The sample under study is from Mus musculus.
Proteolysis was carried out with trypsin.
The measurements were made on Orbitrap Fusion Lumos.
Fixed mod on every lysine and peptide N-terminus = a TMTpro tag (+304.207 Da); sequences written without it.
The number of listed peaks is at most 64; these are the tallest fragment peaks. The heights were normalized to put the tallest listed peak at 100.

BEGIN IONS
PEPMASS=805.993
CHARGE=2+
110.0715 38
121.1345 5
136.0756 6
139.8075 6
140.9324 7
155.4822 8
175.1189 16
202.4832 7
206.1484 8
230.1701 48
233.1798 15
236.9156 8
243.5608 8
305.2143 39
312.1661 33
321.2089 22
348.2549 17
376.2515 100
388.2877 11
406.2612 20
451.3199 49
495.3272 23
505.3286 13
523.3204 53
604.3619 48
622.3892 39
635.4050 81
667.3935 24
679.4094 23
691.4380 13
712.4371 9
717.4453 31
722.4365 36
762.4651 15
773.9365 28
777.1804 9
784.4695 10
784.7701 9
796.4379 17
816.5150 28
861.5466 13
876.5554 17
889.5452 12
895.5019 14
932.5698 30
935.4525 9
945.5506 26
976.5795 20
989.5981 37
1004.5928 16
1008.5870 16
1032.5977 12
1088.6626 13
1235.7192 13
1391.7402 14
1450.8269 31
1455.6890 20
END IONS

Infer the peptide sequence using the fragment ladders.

With m/z 805.993 and charge 2+, the precursor has a neutral mass of 1609.971 Da.

The y ladder begins at 19.018 (water plus a proton) and is read from the C-terminus:
y1 451.3199: +432.3021 = K(+304.21)
y3 635.4050: +184.0851 = a gap (could be P + S, in either order)
y4 722.4365: +87.0315 = S
y6 932.5698: +210.1333 = a gap (could be L/I + P, in either order)
y7 989.5981: +57.0283 = G
y8 1088.6626: +99.0645 = V
Final y -> MH+: 522.32 = a gap (could be A + F, after taking off the terminal +304.21, in either order)

b-ion ladder, read starting at the N-terminus, from a single proton (1.007):
b1 376.2515: +375.2442 = A with the terminal +304.21
b2 523.3204: +147.0689 = F
b3 622.3892: +99.0688 = V
b4 679.4094: +57.0202 = G
b6 889.5452: +210.1358 = a gap (could be L/I + P, in either order)
b7 976.5795: +87.0343 = S
Beyond the last b ion, up to the whole peptide (MH+, less water): 616.39 = an unresolved gap

Reading, N- to C-terminus: AFVG<gap 210.1358>S<gap 184.0851>K (unresolved stretches are given as masses).

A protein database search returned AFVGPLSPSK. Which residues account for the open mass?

Gap 210.1358 -> PL (210.137)
Gap 184.0851 -> PS (184.085)
Total: 1609.969 Da calculated, 1609.971 Da from the precursor.

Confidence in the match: 99%
Peak labels:
451.32: y1+
635.41: y3+
722.44: y4+
932.57: y6+
989.60: y7+
1088.66: y8+
376.25: b1+
523.32: b2+
622.39: b3+
679.41: b4+
889.55: b6+
976.58: b7+
348.25: a1+
495.33: a2+
861.55: a6+
305.21: tag ion